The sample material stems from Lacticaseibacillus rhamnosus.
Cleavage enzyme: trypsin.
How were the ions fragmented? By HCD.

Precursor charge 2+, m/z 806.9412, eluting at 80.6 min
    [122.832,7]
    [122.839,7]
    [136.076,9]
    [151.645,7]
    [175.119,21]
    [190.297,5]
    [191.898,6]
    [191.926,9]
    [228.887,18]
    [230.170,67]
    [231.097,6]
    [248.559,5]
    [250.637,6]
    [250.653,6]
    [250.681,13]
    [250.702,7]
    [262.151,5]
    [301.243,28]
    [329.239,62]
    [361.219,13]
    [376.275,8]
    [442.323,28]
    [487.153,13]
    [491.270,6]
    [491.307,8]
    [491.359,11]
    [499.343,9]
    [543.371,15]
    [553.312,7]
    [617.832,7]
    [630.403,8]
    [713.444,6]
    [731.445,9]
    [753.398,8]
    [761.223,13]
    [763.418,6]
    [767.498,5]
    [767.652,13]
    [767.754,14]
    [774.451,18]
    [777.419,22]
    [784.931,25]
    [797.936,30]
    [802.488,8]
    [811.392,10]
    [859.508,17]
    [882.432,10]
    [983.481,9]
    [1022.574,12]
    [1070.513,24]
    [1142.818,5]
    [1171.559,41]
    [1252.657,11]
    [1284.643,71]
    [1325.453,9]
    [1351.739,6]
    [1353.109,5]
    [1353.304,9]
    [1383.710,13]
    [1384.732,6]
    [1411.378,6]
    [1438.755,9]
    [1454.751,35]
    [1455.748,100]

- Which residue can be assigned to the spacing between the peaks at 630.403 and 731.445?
  The gap comes to 101.042. The residue that fits is threonine (T), residue mass 101.048.

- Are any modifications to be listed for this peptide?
  Yep: a TMT 6/10/11-plex tag on the N-terminus.

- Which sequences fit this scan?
  [TMT6plex]-VLTSTAGYTEVSR
Est. probability: 0.99
Other contenders: nothing close

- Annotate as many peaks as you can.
  175.119 -> y1; 262.151 -> y2; 361.219 -> y3; 811.392 -> y7; 882.432 -> y8; 983.481 -> y9; 1070.513 -> y10; 1171.559 -> y11; 1284.643 -> y12; 329.239 -> b1; 442.323 -> b2; 543.371 -> b3; 630.403 -> b4; 731.445 -> b5; 802.488 -> b6; 859.508 -> b7; 1022.574 -> b8; 1252.657 -> b10; 1351.739 -> b11; 1438.755 -> b12; 713.444 -> b5-H2O; 301.243 -> a1; 797.936 -> precursor-H2O++; 231.097 -> int TE; 136.076 -> imm(Y); 230.170 -> intact tag

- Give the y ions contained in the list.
  y1, y2, y3, y7, y8, y9, y10, y11 and y12.

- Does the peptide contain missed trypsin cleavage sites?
  It has none.